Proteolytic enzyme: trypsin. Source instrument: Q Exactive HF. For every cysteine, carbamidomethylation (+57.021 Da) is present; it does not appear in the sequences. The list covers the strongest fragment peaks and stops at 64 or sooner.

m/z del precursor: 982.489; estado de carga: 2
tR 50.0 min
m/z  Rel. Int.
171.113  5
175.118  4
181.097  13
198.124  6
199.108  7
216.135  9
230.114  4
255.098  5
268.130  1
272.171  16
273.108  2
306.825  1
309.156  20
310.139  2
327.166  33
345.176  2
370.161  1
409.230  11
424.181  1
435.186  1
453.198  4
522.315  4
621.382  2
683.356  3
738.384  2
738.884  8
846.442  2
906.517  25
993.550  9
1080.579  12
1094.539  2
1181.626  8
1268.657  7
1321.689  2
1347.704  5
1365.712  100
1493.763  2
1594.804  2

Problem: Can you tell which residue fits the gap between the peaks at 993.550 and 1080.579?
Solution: The gap equals 87.029 and corresponds to serine (S), which has a residue mass of 87.032.

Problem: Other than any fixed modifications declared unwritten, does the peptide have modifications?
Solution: Yes, the peptide is modified: acetylation on the N-terminus.

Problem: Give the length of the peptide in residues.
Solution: Its length is 18 residues.

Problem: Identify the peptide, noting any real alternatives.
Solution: [+42.0106]-TEPTQPSTSSPSTVIHPR
Posterior probability: 99%
Not ruled out: n/a

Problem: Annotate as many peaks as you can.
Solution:
- 171.113: internal PT-CO
- 175.118: y1+
- 181.097: internal PT-H2O
- 199.108: internal PT
- 230.114: internal TQ
- 255.098: b2-H2O+
- 272.171: y2+
- 273.108: b2+
- 309.156: internal PTQ-H2O
- 327.166: internal PTQ
- 370.161: b3+
- 409.230: y3+
- 453.198: b4-H2O+
- 522.315: y4+
- 621.382: y5+
- 683.356: y13++
- 738.384: y14-H2O++
- 846.442: y16++
- 906.517: y8+
- 993.550: y9+
- 1080.579: y10+
- 1181.626: y11+
- 1268.657: y12+
- 1347.704: y13-H2O+
- 1365.712: y13+
- 1493.763: y14+
- 1594.804: y15+

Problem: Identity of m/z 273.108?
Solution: m/z 273.108 = b2+; the first 2 residues (TE), charge 1+.

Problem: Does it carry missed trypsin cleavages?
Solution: Count: 0.

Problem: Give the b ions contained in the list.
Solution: b2 and b3.